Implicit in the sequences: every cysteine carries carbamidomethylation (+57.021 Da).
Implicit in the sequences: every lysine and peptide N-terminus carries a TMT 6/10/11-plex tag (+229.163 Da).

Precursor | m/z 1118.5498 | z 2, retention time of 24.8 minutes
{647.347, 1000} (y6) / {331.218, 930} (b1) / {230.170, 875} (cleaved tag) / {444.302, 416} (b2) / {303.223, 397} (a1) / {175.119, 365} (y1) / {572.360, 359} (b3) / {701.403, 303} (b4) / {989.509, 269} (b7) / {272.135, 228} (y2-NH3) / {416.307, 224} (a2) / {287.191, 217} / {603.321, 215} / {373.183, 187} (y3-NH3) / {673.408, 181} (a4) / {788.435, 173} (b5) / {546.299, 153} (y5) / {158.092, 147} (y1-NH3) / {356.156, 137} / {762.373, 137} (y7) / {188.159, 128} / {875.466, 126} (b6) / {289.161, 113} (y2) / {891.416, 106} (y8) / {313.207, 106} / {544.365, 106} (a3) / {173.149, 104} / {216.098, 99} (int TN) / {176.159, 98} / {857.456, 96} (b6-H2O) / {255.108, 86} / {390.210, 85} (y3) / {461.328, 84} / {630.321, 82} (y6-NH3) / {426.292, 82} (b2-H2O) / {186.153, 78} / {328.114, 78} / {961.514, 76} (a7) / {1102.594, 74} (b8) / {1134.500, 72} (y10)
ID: TIQESSNLNEEDTGVTNR
Estimated probability: 0.99
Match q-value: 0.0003 | Stretches of unproven order: N9-E10, G14-V15

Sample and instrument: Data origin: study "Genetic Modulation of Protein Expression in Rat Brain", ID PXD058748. The sample under study is from Rattus norvegicus. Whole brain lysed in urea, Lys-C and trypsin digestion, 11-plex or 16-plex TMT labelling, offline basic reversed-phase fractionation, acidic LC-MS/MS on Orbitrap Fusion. Conditions of this sample: material: whole brain. Enzyme used for proteolysis: trypsin. Measured on Orbitrap Fusion (HCD).